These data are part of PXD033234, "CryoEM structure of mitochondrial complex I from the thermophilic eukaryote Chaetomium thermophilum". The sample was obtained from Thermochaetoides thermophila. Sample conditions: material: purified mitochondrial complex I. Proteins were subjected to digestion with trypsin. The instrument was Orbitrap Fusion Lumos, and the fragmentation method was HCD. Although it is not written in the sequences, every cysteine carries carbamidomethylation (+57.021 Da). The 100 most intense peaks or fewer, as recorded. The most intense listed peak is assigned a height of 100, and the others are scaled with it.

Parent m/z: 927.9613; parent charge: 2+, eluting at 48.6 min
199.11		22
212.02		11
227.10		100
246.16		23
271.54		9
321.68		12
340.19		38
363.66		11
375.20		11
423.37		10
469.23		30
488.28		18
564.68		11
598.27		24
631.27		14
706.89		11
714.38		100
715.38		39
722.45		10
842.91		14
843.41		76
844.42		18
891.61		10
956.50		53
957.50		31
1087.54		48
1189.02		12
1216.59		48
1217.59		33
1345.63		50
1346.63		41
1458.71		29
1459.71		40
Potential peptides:
- AVPEIEEMLEPELEAR - 0.99
Mods: none
Elemental formula: C80H131N19O29S
Monoisotopic mass: 1853.9081 Da
Cleavages seen: 11 of 15
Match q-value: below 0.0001
Protein: General negative regulator of transcription subunit 1 (CTHT_0042750, G0SAL9)
Position in protein: 1318-1333
Residues the ladder does not order: A1-V2, P3-E4, P11-E12, A15-R16
Fragment matches:
mz,ion
227.10,internal PE
714.38,y6
843.41,y7
956.50,y8
1345.63,y11
1087.54,y9
1216.59,y10
1346.63,y11 iso1
1459.71,y12 iso1
715.38,y6 iso1
340.19,internal PEI
1217.59,y10 iso1
957.50,y8 iso1
469.23,internal PEIE
1458.71,y12
598.27,internal PEIEE
246.16,y2
199.11,internal PE-CO
488.28,y4
844.42,y7 iso1
842.91,y14²⁺
375.20,y3